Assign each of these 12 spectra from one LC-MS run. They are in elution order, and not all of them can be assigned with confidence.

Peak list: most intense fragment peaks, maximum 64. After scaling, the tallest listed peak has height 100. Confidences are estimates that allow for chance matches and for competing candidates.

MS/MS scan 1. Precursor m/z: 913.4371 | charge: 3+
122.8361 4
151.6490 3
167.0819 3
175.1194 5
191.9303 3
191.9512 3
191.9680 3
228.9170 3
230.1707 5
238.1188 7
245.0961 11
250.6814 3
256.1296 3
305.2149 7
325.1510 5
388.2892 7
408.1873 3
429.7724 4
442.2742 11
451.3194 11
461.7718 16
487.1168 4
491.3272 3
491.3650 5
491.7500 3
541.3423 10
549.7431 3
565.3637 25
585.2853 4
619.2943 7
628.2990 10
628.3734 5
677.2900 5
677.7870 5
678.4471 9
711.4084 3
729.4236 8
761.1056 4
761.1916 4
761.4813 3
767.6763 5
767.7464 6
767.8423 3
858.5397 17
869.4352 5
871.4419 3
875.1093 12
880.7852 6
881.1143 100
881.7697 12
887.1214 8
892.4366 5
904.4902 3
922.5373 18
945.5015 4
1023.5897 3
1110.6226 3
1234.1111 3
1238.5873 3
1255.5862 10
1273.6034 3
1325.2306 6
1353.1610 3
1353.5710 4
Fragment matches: y1 +K[TMTpro] at 451.3194; y2 +N at 565.3637; y3 +I at 678.4471; y5 +PM[Oxidation] at 922.5373; y5²⁺ at 461.7718; y6 +T at 1023.5897; y7 +S at 1110.6226; b1 +[TMTpro]-H at 442.2742; b2 +V at 541.3423; b3 +S at 628.3734; b4 +T at 729.4236; b7²⁺ +SS[Phospho]D at 549.7431; y4-CH4SO at 761.4813; y5-CH4SO at 858.5397; y5-CH4SO²⁺ at 429.7724; b4-H2O at 711.4084; b10-H3PO4 at 1273.6034; b10-H2O at 1353.5710; b10-H2O²⁺ at 677.2900; int. PSA-H2O at 238.1188; int. PSA at 256.1296; intact tag at 305.2149; b10-H2O²⁺ 13C at 677.7870
Ranked matches:
#1 [TMTpro]-HVSTSS[Phospho]DEGSPSASTPM[Oxidation]INK[TMTpro] isolated at M+2 - 40%
#2 [TMTpro]-HVSTS[Phospho]SDEGSPSASTPM[Oxidation]INK[TMTpro] isolated at M+2 - 35%
#3 [TMTpro]-HVSTSSDEGS[Phospho]PSASTPM[Oxidation]INK[TMTpro] isolated at M+2 - 15%

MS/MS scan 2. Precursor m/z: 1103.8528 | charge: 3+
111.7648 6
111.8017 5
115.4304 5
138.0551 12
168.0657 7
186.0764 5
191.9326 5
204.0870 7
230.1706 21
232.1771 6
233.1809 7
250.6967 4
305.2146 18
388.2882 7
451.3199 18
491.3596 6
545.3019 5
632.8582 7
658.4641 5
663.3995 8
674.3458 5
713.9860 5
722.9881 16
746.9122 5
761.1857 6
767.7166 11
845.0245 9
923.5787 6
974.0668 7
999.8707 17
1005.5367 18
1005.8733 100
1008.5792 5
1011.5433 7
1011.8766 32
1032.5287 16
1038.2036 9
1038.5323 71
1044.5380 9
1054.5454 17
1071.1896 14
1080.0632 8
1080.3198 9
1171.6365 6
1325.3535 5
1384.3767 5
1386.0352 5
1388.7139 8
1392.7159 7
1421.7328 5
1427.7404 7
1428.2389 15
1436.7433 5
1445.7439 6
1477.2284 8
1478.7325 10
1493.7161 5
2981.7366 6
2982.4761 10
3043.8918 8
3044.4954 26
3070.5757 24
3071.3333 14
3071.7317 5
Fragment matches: y1 +K[TMTpro] at 451.3199; y3²⁺ +K[TMTpro]K[TMTpro] at 658.4641; y4²⁺ +E at 722.9881; y6²⁺ +ED at 845.0245; y8²⁺ +EE at 974.0668; y4-H2O²⁺ at 713.9860; y9-H3PO4²⁺ at 1008.5792; b4-H3PO4 at 545.3019; b5-H3PO4 at 674.3458; precursor-H3PO4³⁺ at 1071.1896; intact tag at 305.2146
Ranked matches:
#1 [TMTpro]-GGGS[Phospho]ES[Phospho]EQS[Phospho]EEEDEK[TMTpro]K[TMTpro]K[TMTpro] - 85%
#2 none of these - 15%
Error: +3.6 ppm; Matched intensity: 14%; Bond coverage: 5 of 16; Stretches of unproven order: G1-S9, E12-D13

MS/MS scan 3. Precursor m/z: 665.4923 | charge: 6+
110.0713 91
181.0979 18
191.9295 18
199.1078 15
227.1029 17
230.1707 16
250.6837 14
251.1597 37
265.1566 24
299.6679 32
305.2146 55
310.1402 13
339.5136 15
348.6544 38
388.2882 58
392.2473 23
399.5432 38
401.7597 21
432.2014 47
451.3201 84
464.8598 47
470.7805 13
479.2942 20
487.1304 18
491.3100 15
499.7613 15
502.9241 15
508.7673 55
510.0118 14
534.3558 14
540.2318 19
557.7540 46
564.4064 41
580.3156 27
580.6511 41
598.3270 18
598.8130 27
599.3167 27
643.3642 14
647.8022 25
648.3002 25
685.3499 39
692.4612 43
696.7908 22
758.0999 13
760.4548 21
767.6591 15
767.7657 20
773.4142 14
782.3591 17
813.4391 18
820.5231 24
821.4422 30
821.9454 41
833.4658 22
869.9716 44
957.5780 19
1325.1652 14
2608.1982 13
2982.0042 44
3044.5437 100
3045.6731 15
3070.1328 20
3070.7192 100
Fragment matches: y1 +K[TMTpro] at 451.3201; y2 +I at 564.4064; y3 +Q at 692.4612; y4 +Q at 820.5231; y5 +H at 957.5780; y5²⁺ at 479.2942; y11²⁺ at 821.4422; y12²⁺ +P at 869.9716; y12³⁺ at 580.3156; y14³⁺ +TK[TMTpro] at 758.0999; y16³⁺ +PE at 833.4658; b1 +[TMTpro]-S at 392.2473; b2²⁺ +H at 265.1566; b3²⁺ +S[Phospho] at 348.6544; y5-NH3²⁺ at 470.7805; b3-H3PO4 at 598.3270; b3-H3PO4²⁺ at 299.6679; b7-H3PO4²⁺ at 557.7540; b9-H3PO4²⁺ at 696.7908; int. PPTED at 540.2318; int. PETK[TMTpro] at 760.4548; imm(H) at 110.0713; intact tag at 305.2146; y12³⁺ 13C at 580.6511; y11²⁺ 13C at 821.9454
Ranked matches:
#1 [TMTpro]-SHS[Phospho]PTHT[Phospho]PT[Phospho]PETK[TMTpro]PPTEDELHQQIK[TMTpro] - 75%
#2 [TMTpro]-SHS[Phospho]PT[Phospho]HTPT[Phospho]PETK[TMTpro]PPTEDELHQQIK[TMTpro] - 20%

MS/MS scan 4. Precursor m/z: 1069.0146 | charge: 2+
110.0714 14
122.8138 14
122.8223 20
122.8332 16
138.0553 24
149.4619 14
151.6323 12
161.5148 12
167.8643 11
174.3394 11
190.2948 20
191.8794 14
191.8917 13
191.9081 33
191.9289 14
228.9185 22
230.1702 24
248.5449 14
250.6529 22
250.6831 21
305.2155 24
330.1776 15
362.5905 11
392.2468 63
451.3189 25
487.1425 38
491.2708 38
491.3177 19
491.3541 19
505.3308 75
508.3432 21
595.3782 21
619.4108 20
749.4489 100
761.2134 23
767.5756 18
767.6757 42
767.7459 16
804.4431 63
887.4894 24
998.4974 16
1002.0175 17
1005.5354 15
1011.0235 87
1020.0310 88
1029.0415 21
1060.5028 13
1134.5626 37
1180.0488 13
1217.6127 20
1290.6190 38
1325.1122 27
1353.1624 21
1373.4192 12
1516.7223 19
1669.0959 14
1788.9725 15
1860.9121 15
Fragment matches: y1 +K[TMTpro] at 451.3189; y2 +G at 508.3432; y3 +S at 595.3782; y5 +PG at 749.4489; b1 +[TMTpro]-S at 392.2468; b2 +L at 505.3308; b5 +PSD at 804.4431; b9 at 1134.5626; y2-NH3 at 491.3177; b11-H3PO4 at 1290.6190; precursor-H3PO4²⁺ at 1020.0310; precursor-NH3²⁺ at 1060.5028; intact tag at 305.2155
Ranked matches:
#1 [TMTpro]-SLPSDGTGDSS[Phospho]PGSGK[TMTpro] - 85%
#2 [TMTpro]-SLPSDGTGDS[Phospho]SPGSGK[TMTpro] - 10%
Error: -4.0 ppm; Matched intensity: 39%; Bond coverage: 8 of 15; Termini: one end was not made by the enzyme; Stretches of unproven order: P3-D5, G6-D9, S10-S11, P12-G13

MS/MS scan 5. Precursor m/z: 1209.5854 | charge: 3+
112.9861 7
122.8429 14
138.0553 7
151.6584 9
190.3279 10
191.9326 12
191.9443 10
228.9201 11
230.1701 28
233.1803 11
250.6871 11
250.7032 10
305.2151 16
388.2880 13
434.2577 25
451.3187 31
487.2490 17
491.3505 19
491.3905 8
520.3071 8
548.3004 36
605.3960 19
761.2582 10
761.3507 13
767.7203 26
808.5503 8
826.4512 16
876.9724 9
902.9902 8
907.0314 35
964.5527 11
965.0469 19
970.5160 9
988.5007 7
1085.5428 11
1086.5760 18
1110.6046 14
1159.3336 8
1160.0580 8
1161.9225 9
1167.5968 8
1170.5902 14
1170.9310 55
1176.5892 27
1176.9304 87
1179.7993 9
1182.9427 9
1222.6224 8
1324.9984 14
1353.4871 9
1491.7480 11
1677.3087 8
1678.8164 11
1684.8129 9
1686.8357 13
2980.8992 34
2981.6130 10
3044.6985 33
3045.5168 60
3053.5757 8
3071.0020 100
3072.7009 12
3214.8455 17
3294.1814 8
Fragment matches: y1 +K[TMTpro] at 451.3187; y7 at 1110.6046; y10²⁺ +K[TMTpro]RN at 907.0314; y11²⁺ +D at 964.5527; y13²⁺ +ED at 1086.5760; b1 +[TMTpro]-E at 434.2577; b2 +N at 548.3004; b6 at 970.5160; b7 +D at 1085.5428; a2 at 520.3071; precursor-H3PO4³⁺ at 1176.5892; intact tag at 305.2151; y11²⁺ 13C at 965.0469; precursor-H3PO4³⁺ 13C at 1176.9304
Ranked matches:
#1 [TMTpro]-ENPPVEDS[Phospho]SDEDDK[TMTpro]RNPGNLYDK[TMTpro] isolated at M+1 - 55%
#2 [TMTpro]-ENPPVEDSS[Phospho]DEDDK[TMTpro]RNPGNLYDK[TMTpro] isolated at M+1 - 30%

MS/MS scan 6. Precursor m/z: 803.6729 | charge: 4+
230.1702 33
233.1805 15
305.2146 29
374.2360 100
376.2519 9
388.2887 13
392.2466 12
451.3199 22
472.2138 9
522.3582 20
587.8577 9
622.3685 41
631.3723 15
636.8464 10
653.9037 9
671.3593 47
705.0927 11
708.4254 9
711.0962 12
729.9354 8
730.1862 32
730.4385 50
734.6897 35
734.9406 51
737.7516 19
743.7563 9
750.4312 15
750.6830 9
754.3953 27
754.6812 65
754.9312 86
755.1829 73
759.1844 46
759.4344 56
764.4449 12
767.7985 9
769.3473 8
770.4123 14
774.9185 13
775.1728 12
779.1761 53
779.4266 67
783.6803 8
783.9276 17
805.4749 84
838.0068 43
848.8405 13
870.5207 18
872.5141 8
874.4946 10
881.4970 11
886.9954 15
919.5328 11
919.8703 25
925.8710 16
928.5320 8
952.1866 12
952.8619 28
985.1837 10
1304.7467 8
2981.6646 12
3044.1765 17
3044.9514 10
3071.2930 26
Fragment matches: y1 +K[TMTpro] at 451.3199; y2 +A at 522.3582; y4 +GE at 708.4254; y5 +P at 805.4749; y11²⁺ at 886.9954; b1 +[TMTpro]-S[Phospho] at 472.2138; b4 +PAE at 769.3473; b6²⁺ +AK[TMTpro] at 636.8464; y6-H3PO4 at 874.4946; y7-H3PO4²⁺ at 653.9037; y11-H3PO4²⁺ at 838.0068; b6-H3PO4²⁺ at 587.8577; precursor-H3PO4⁴⁺ at 779.1761; intact tag at 305.2146; precursor-H3PO4⁴⁺ 13C at 779.4266
Ranked matches:
#1 [TMTpro]-S[Phospho]PAEAK[TMTpro]S[Phospho]PATVK[TMTpro]S[Phospho]PGEAK[TMTpro] - 90%
Error: +4.3 ppm; Matched intensity: 25%; Bond coverage: 8 of 17; Stretches of unproven order: P2-E4, A5-K6, P8-S13, G15-E16

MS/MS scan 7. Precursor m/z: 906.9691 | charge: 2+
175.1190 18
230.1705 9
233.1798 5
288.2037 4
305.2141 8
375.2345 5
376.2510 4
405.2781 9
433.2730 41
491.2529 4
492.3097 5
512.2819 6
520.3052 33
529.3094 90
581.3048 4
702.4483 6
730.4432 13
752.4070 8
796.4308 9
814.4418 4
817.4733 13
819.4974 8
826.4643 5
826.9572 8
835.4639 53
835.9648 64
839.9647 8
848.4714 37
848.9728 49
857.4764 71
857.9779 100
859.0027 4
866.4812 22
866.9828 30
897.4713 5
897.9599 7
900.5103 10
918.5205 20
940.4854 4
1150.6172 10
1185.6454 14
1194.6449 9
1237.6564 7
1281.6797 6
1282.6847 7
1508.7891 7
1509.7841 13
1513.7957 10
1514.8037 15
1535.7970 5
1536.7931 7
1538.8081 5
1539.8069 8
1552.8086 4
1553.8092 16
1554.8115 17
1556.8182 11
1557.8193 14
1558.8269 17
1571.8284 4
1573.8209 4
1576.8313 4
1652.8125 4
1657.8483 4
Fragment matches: y1 +R at 175.1190; y2 +L at 288.2037; y3 +S at 375.2345; y5 +PG at 529.3094; b1 +[TMTpro]-Q at 433.2730; b2 +S at 520.3052; b4 +PI at 730.4432; b5 +S at 817.4733; b6 +T at 918.5205; y5-NH3 at 512.2819; y8-H3PO4 at 796.4308; y12-H3PO4 at 1194.6449; y13-H3PO4 at 1281.6797; b6-H2O at 900.5103; b9-H3PO4 at 1185.6454; b10-H3PO4 at 1282.6847; a1 at 405.2781; a2 at 492.3097; a4 at 702.4483; precursor-H3PO4²⁺ at 857.4764; precursor-NH3²⁺ at 897.9599; intact tag at 305.2141; precursor-H3PO4²⁺ 13C at 857.9779
Ranked matches:
#1 [TMTpro]-QSPISTPTS[Phospho]PGSLR isolated at M+1 - 80%
#2 [TMTpro]-QSPIST[Phospho]PTSPGSLR isolated at M+1 - 10%
#3 [TMTpro]-QSPISTPT[Phospho]SPGSLR isolated at M+1 - 5%

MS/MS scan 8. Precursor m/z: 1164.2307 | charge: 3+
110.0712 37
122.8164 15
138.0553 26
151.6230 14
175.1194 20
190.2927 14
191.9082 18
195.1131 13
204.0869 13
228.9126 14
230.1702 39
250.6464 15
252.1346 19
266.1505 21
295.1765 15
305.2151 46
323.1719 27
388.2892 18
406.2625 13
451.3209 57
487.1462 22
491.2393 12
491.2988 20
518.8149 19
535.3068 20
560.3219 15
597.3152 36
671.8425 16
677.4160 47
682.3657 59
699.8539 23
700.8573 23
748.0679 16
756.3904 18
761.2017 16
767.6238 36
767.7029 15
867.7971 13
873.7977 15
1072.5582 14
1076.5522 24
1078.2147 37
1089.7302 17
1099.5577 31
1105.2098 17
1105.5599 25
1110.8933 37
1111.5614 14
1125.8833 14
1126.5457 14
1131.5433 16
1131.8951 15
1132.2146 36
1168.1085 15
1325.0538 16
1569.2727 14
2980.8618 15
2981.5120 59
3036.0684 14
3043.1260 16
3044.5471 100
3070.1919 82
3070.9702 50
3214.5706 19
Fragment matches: y1 +K[TMTpro] at 451.3209; y3 +PE at 677.4160; b1 +[TMTpro]-T at 406.2625; b2 +E at 535.3068; b8 at 1076.5522; b11²⁺ +HQG at 699.8539; b12²⁺ +L at 756.3904; imm(H) at 110.0712; intact tag at 305.2151
Ranked matches:
#1 [TMTpro]-TEPGTATNHQGLPSM[Oxidation]DSEVLEMS[Phospho]PEK[TMTpro] isolated at M+1 - 50%
#2 none of these - 50%

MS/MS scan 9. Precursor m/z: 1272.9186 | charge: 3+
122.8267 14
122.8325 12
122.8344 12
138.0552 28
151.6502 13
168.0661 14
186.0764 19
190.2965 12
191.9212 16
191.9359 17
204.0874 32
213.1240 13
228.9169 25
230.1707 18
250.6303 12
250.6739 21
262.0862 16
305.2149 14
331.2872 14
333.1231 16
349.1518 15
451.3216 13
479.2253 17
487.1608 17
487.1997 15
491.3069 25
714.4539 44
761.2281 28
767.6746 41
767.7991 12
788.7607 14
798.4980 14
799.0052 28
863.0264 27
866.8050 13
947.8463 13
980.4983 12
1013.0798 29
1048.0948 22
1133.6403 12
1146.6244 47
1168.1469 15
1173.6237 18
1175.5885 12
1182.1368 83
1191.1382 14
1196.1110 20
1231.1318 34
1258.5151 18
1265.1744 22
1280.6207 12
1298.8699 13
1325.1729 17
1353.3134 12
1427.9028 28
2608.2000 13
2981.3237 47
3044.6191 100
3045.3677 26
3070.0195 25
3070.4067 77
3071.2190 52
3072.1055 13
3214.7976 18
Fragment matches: b3 +[TMTpro]-K[TMTpro]EK[TMTpro] at 1298.8699; b4 +E at 1427.9028; b4²⁺ at 714.4539; b6²⁺ +PA at 798.4980; b7²⁺ +E at 863.0264; b10²⁺ +GNE at 1013.0798; b11-NH3²⁺ at 1048.0948; b13-NH3²⁺ at 1196.1110; b14-H3PO4²⁺ at 1191.1382; b14-H2O²⁺ at 1231.1318; intact tag at 305.2149
Ranked matches:
#1 [TMTpro]-K[TMTpro]EK[TMTpro]EPAEGNESS[Phospho]EAPS[Phospho]PVNAM[Oxidation]NS[Phospho]FV - 25%
#2 [TMTpro]-K[TMTpro]EK[TMTpro]EPAEGNES[Phospho]S[Phospho]EAPSPVNAM[Oxidation]NS[Phospho]FV - 25%
#3 [TMTpro]-K[TMTpro]EK[TMTpro]EPAEGNES[Phospho]SEAPS[Phospho]PVNAM[Oxidation]NS[Phospho]FV - 20%
#4 [TMTpro]-K[TMTpro]EK[TMTpro]EPAEGNES[Phospho]S[Phospho]EAPS[Phospho]PVNAM[Oxidation]NSFV - 15%
#5 none of these - 15%

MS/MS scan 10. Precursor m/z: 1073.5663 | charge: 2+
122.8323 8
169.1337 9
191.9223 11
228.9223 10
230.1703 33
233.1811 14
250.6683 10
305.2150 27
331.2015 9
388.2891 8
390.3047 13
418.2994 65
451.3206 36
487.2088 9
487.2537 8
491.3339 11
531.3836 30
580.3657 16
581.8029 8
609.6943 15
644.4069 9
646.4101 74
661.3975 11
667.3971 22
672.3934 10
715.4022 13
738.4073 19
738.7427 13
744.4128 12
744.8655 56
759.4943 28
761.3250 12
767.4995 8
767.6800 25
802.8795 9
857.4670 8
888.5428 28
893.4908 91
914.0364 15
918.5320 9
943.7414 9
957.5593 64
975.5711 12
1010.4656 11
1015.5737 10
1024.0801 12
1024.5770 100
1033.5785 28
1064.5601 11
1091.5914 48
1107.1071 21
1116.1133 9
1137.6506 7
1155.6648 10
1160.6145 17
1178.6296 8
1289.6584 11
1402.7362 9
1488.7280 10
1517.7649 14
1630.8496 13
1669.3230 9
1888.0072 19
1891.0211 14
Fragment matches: y1 +K[TMTpro] at 451.3206; y2 +Q[Deamidated] at 580.3657; y3 +S at 667.3971; y5 +PE at 893.4908; b1 +[TMTpro]-L at 418.2994; b2 +I at 531.3836; b3 +D at 646.4101; b4 +L at 759.4943; b5 +E at 888.5428; b6 +S at 975.5711; y8-H3PO4 at 1160.6145; y9-H3PO4 at 1289.6584; y10-H3PO4 at 1402.7362; y11-H3PO4 at 1517.7649; y12-H3PO4 at 1630.8496; b6-H2O at 957.5593; b8-H3PO4 at 1155.6648; a1 at 390.3047; precursor-H3PO4²⁺ at 1024.5770; precursor-H2O²⁺ at 1064.5601; intact tag at 305.2150
Ranked matches:
#1 [TMTpro]-LIDLESPT[Phospho]PESQ[Deamidated]K[TMTpro] - 90%
Error: +3.6 ppm; Matched intensity: 53%; Bond coverage: 10 of 12; Stretches of unproven order: P7-T8, P9-E10

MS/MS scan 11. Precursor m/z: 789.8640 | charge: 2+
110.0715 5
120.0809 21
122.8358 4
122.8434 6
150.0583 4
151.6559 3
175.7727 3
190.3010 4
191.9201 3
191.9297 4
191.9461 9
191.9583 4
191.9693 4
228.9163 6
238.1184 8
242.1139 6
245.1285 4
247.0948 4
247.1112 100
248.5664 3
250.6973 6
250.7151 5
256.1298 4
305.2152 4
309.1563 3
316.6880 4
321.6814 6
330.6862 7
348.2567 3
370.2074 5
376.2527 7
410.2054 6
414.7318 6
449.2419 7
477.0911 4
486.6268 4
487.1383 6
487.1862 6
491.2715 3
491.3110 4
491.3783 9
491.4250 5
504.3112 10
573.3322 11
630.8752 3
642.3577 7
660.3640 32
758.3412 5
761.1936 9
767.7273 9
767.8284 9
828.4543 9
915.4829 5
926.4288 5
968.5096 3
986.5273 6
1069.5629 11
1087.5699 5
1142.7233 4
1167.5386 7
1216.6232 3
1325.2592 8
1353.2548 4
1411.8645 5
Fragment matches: y1 +M at 150.0583; y2 +P at 247.1112; b1 +[TMTpro]-A at 376.2527; b2 +Q at 504.3112; b4 +S[Phospho]S at 758.3412; b6 +PA at 926.4288; b3-H3PO4 at 573.3322; b4-H3PO4 at 660.3640; b6-H3PO4 at 828.4543; b7-H3PO4 at 915.4829; b8-H3PO4 at 986.5273; b9-H3PO4 at 1087.5699; b9-H2O at 1167.5386; a1 at 348.2567; int. SPA-H2O at 238.1184; int. FP at 245.1285; int. SPA at 256.1298; imm(F) at 120.0809; intact tag at 305.2152
Ranked matches:
#1 [TMTpro]-AQS[Phospho]SPASATFPM - 65%
#2 [TMTpro]-AQSS[Phospho]PASATFPM - 35%

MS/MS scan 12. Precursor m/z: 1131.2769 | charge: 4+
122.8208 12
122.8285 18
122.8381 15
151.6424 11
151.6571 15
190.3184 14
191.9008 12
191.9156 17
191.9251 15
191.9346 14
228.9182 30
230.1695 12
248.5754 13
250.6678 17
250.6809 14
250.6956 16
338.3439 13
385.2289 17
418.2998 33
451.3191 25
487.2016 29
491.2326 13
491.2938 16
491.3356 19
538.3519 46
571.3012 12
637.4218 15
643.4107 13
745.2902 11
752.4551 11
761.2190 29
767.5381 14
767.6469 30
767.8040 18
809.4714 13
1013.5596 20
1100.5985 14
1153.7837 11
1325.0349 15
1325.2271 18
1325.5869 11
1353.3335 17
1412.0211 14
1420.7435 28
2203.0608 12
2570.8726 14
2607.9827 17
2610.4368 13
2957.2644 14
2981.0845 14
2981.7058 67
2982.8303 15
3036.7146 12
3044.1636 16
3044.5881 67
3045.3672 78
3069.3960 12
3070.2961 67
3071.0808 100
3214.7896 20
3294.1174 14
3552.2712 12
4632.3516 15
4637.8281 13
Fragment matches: y1 +K[TMTpro] at 451.3191; y2 +S at 538.3519; y3 +V at 637.4218; y4 +D at 752.4551; y5 +G at 809.4714; y7 +GF at 1013.5596; y8 +S at 1100.5985; b1 +[TMTpro]-L at 418.2998; b3 +PQ at 643.4107; b11 at 1420.7435
Ranked matches:
#1 [TMTpro]-LPQSGSQSSMIPS[Phospho]PPEDDEEEDNDEPLLSGFGDVSK[TMTpro] isolated at M+1 - 65%
#2 [TMTpro]-LPQSGSQSSMIPS[Phospho]PPEDDEEEDN[Deamidated]DEPLLSGFGDVSK[TMTpro] - 10%
#3 [TMTpro]-LPQS[Phospho]GSQSSMIPSPPEDDEEEDNDEPLLSGFGDVSK[TMTpro] isolated at M+1 - 5%
#4 none of these - 20%

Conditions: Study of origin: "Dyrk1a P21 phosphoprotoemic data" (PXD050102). This one is from Mus musculus. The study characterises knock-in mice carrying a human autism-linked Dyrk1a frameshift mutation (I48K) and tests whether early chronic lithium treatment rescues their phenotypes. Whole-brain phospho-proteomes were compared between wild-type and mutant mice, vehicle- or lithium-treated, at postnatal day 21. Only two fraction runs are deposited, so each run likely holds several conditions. Conditions of this sample: material: whole brain; time: postnatal day 21; extract: phosphopeptide immunoaffinity enrichment. The protein sample was treated with trypsin for digestion. The instrument was Orbitrap Fusion, and the fragmentation method was HCD.